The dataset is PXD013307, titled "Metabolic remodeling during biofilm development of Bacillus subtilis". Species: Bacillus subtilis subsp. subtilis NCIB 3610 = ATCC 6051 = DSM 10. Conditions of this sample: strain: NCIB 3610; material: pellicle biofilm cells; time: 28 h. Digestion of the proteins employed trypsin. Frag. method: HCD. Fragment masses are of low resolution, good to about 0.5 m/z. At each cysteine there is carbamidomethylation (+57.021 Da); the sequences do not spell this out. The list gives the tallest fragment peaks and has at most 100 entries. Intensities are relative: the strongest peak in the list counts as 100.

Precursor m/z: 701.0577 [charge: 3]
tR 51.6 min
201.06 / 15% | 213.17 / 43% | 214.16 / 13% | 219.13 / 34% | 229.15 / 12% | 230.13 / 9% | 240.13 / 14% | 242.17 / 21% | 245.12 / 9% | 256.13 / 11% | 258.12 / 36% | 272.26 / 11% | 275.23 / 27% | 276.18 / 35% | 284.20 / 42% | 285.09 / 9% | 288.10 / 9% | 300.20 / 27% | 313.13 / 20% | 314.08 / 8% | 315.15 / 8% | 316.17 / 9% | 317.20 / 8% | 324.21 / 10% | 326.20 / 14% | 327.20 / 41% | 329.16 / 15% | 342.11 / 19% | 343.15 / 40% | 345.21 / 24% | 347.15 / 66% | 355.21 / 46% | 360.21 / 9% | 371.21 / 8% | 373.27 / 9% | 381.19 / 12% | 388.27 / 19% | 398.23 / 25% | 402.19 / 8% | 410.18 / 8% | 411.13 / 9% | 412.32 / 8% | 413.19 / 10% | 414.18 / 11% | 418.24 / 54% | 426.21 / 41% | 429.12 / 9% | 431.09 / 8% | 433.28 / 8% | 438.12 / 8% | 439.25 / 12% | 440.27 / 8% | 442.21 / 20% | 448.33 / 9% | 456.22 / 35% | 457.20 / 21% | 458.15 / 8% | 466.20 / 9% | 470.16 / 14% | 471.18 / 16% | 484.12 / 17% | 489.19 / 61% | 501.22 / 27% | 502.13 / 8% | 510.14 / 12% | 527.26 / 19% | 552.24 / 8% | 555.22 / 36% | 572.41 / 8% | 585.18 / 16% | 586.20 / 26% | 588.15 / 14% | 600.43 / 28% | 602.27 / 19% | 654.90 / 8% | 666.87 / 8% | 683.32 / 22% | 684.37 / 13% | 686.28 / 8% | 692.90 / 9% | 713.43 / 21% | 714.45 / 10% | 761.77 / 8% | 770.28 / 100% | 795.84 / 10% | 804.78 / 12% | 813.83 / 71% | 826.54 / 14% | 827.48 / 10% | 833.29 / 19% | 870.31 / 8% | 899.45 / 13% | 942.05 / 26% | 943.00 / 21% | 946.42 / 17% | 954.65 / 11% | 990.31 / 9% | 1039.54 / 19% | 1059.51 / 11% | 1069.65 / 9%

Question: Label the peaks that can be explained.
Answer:
275.23 → y2 +KK
388.27 → y3 +L
501.22 → y4 +L
600.43 → y5 +V
713.43 → y6 +I
826.54 → y7 +L
954.65 → y8 +Q
1069.65 → y9 +D
770.28 → y13++
813.83 → y14++ +S
870.31 → y15++ +L
942.05 → y17++ +SG
219.13 → b2 +AF
201.06 → b2-H2O
288.10 → b3-H2O
502.13 → y4 13C
714.45 → y6 13C

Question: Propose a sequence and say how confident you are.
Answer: AFSGLSPDEQDQLIVLLKK
Match confidence: 0.99

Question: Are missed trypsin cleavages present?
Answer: The number of missed sites is 1: after K18.

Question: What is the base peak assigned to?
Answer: The peak at m/z 770.28 is assigned to y13++, which represents the last 13 residues (PDEQDQLIVLLKK), charge 2+.

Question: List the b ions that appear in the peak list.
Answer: b2.